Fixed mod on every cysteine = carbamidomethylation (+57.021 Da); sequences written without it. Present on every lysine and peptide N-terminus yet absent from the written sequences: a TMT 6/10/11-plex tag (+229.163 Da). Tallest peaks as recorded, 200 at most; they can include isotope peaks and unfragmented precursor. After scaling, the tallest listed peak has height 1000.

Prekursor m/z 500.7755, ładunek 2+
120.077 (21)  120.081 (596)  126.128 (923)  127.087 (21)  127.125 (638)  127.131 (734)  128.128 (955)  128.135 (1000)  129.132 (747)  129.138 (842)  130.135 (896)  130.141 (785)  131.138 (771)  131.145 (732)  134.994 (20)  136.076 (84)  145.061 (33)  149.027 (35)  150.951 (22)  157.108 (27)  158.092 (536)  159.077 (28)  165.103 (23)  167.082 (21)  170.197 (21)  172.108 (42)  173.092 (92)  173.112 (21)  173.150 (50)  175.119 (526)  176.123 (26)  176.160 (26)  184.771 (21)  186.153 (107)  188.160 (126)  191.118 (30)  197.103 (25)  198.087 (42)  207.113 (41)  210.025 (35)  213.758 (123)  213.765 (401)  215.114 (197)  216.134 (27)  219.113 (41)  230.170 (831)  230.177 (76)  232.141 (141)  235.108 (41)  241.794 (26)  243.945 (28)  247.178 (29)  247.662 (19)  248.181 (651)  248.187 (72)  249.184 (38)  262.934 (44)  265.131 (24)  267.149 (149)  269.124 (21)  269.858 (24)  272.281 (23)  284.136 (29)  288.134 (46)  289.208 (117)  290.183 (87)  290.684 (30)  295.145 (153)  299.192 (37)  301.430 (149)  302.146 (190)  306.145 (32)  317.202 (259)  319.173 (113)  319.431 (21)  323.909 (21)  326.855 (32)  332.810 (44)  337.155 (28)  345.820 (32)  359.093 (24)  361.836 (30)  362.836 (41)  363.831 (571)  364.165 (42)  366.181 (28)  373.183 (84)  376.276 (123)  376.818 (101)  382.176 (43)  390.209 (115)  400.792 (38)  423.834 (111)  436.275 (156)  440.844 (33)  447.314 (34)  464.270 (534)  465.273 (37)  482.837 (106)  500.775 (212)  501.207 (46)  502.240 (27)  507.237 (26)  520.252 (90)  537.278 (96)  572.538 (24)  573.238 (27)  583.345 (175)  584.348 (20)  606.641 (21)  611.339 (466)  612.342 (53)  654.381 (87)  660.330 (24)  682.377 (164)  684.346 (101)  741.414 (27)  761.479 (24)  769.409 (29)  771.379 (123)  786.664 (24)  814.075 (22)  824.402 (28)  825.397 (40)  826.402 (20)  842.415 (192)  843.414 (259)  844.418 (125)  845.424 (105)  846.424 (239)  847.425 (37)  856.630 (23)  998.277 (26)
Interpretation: SFFASGR (prob. 0.99)
Modified residues: only the fixed ones
Formula: C43[13C]4H70N11[15N]O12
Bonds covered: 6 of 6
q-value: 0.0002
Protein: Mitochondrial ornithine transporter 1 (Slc25a15, Q9WVD5)
Taxon: Mus musculus
Peak assignments: reporter at 128.135 | reporter at 128.128 | reporter at 126.128 | reporter at 130.135 | reporter at 129.138 | tag ion at 230.170 | reporter at 130.141 | reporter at 131.138 | reporter at 129.132 | reporter at 127.131 | reporter at 131.145 | reporter at 127.125 | imm. F at 120.081 | y1-NH3 at 158.092 | b2 at 464.270 | y1 at 175.119 | b3 at 611.339 | b1 at 317.202 | p++ at 500.775 | y2-NH3 at 215.114 | y3-NH3 at 302.146 | a3 at 583.345 | b4 at 682.377 | a2 at 436.275 | int FF at 295.145 | int FF-CO at 267.149 | y2 at 232.141 | a1 at 289.208 | y4 at 390.209 | y3 at 319.173 | y6 at 684.346 | y5 at 537.278 | y5-NH3 at 520.252 | a4 at 654.381 | y4-NH3 at 373.183 | b3 isotope at 612.342 | int FAS-H2O at 288.134 | int FA at 219.113 | b2 isotope at 465.273 | int SG at 145.061 | int FAS at 306.145 | int FA-CO at 191.118 | b5 at 769.409 | int FFA at 366.181 | int AS at 159.077 | y1-H2O at 157.108 | a5 at 741.414 | y1 isotope at 176.123 | a3 isotope at 584.348

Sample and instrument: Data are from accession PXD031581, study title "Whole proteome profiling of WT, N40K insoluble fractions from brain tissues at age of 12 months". Taxon: Mus musculus. Recorded for this sample: run type: fraction series; material: hippocampus; time: 12 months of age; extract: RIPA-insoluble fraction (8 M urea, 2% SDS); tmt mix: wild type and N40K transgenic; fraction: 25. Enzymatic digestion was performed using trypsin. Spectra were acquired by HCD fragmentation; the instrument was Q Exactive HF.